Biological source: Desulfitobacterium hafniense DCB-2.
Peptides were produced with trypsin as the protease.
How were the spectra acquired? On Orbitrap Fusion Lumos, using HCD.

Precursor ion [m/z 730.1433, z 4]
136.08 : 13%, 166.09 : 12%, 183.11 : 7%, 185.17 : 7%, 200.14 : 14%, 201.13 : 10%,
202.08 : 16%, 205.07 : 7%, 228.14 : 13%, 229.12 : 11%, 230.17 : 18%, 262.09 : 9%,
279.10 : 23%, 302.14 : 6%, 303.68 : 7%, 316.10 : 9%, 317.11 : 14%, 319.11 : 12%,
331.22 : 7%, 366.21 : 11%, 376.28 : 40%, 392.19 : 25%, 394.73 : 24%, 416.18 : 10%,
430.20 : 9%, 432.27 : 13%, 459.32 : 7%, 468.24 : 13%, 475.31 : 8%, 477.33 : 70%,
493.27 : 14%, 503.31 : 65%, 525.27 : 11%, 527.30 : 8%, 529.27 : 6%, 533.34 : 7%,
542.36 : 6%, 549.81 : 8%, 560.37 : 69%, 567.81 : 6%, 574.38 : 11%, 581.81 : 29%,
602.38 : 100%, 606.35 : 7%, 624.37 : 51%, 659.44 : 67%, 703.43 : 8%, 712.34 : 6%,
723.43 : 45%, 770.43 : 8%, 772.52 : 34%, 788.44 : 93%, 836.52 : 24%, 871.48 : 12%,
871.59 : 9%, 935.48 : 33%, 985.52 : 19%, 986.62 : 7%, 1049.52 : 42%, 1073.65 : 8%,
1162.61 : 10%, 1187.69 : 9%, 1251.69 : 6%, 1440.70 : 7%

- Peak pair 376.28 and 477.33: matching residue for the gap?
  The interval measures 101.05 and matches threonine (T), residue mass 101.05.

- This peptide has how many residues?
  22 residues long.

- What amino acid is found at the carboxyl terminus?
  Lysine, K.

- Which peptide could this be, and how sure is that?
  [TMT6plex]-TTAVEGM[Oxidation]NIYDLLNSDVIVM[Oxidation]TK[TMT6plex]
Reliability: confident, 99%

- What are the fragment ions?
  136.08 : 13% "imm Y", 166.09 : 12% "?", 183.11 : 7% "?", 185.17 : 7% "?", 200.14 : 14% "int. NI-28", 201.13 : 10% "int. VE-28",
202.08 : 16% "int. NS", 205.07 : 7% "int. GM[Oxidation]", 228.14 : 13% "int. NI", 229.12 : 11% "int. VE", 230.17 : 18% "tag ion", 262.09 : 9% "int. M[Oxidation]N",
279.10 : 23% "int. YD", 302.14 : 6% "int. SDV", 303.68 : 7% "y3-18(2+)", 316.10 : 9% "?", 317.11 : 14% "int. NSD", 319.11 : 12% "int. GM[Oxidation]N",
331.22 : 7% "b1", 366.21 : 11% "?", 376.28 : 40% "y1", 392.19 : 25% "int. IYD", 394.73 : 24% "?", 416.18 : 10% "int. NSDV",
430.20 : 9% "int. LNSD", 432.27 : 13% "b2", 459.32 : 7% "y2-18", 468.24 : 13% "?", 475.31 : 8% "a3", 477.33 : 70% "y2",
493.27 : 14% "?", 503.31 : 65% "b3", 525.27 : 11% "?", 527.30 : 8% "?", 529.27 : 6% "?", 533.34 : 7% "?",
542.36 : 6% "?", 549.81 : 8% "?", 560.37 : 69% "y3-64", 567.81 : 6% "?", 574.38 : 11% "a4", 581.81 : 29% "?",
602.38 : 100% "b4", 606.35 : 7% "y3-18", 624.37 : 51% "y3", 659.44 : 67% "y4-64", 703.43 : 8% "?", 712.34 : 6% "?",
723.43 : 45% "y4", 770.43 : 8% "b6-18", 772.52 : 34% "y5-64", 788.44 : 93% "b6", 836.52 : 24% "y5", 871.48 : 12% "b7-64",
871.59 : 9% "y6-64", 935.48 : 33% "b7", 985.52 : 19% "b8-64", 986.62 : 7% "y7-64", 1049.52 : 42% "b8", 1073.65 : 8% "y8-64",
1162.61 : 10% "b9", 1187.69 : 9% "y9-64", 1251.69 : 6% "y9", 1440.70 : 7% "b11"